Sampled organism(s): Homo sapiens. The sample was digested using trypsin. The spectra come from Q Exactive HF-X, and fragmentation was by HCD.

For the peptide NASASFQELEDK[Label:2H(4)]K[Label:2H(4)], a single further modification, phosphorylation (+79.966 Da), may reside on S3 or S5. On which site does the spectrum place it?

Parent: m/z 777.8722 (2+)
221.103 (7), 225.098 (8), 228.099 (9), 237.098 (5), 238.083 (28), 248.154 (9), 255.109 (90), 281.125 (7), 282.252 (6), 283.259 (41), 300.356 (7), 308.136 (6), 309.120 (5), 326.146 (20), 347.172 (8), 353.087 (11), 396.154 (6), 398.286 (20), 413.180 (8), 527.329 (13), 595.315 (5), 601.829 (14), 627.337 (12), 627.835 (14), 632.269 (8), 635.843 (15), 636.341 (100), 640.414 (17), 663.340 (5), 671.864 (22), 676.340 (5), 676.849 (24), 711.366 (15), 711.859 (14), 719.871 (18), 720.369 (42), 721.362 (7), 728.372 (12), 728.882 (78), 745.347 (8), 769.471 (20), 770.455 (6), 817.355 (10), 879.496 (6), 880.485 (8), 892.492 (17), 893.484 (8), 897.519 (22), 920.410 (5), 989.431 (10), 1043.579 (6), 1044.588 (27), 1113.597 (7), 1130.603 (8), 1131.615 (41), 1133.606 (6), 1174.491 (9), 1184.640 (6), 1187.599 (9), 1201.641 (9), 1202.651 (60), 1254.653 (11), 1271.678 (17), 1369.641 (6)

site: S3 | peptide: NAS[Phospho]ASFQELEDK[Label:2H(4)]K[Label:2H(4)]. The modification must be on S3, not on S5, to fit y_10++ at 601.829, y_9 at 1131.615 and y_10 at 1202.651.

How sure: near certain, 99%
Annotated peaks: 248.154: int(DK[Label:2H(4)]) | 255.109: b_3-H3PO4 | 283.259: y_2 | 326.146: b_4-H3PO4 | 353.087: b_3 | 398.286: y_3 | 413.180: b_5-H3PO4 | 527.329: y_4 | 601.829: y_10++ | 636.341: y_11-H3PO4++ | 640.414: y_5 | 671.864: y_12-H3PO4++ | 728.882: p-H3PO4++ | 817.355: b_8-H3PO4 | 880.485: y_7-NH3 | 897.519: y_7 | 1044.588: y_8 | 1113.597: y_9-H2O | 1131.615: y_9 | 1184.640: y_10-H2O | 1202.651: y_10 | 1271.678: y_11-H3PO4 | 1369.641: y_11